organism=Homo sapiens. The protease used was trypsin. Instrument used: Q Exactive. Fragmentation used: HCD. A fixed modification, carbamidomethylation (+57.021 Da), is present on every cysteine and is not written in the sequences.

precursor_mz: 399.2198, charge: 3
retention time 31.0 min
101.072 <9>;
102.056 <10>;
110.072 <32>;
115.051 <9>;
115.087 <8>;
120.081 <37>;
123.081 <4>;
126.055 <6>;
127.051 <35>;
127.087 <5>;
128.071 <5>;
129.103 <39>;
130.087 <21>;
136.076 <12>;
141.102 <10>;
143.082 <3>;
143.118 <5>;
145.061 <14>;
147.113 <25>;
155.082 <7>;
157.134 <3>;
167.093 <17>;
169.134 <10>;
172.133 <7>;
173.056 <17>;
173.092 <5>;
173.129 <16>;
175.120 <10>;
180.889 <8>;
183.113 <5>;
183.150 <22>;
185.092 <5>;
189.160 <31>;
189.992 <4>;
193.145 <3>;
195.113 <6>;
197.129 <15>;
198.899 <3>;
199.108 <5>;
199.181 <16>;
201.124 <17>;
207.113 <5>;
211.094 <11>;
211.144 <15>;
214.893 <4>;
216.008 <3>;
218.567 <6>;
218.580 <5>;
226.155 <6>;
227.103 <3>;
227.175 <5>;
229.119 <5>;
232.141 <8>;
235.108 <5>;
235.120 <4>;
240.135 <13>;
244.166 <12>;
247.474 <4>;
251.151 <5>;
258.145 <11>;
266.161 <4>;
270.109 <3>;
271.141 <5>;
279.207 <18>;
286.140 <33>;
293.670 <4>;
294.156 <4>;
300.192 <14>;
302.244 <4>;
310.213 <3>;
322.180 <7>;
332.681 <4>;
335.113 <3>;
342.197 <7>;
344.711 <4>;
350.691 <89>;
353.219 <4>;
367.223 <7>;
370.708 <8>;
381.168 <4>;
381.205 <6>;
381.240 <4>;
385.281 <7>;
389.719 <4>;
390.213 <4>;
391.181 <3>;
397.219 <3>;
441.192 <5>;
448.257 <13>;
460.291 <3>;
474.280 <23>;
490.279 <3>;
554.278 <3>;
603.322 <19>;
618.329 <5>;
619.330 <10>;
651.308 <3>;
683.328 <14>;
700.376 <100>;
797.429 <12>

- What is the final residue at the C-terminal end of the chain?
  Arginine, i.e. R.

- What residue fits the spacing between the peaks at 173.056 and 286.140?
  The interval measures 113.084 and matches leucine or isoleucine (L/I), residue mass 113.084.

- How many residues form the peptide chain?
  It contains 10 residues.

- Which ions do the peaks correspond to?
    175.120 y1 +R
  232.141 y2 +G
  474.280 y3 +K(gg)
  603.322 y4 +E
  700.376 y5 +P
  350.691 y5 2+
  797.429 y6 +P
  173.056 b2 +GD
  286.140 b3 +I
  390.213 y6-H2O 2+
  145.061 a2
  258.145 a3
  102.056 imm E

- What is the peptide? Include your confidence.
  GDILPPEK(gg)GR
Conf.: 0.99

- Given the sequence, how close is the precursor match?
  Computed m/z 399.2192, giving +1.6 ppm error.

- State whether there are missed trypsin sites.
  Missed cleavages: none.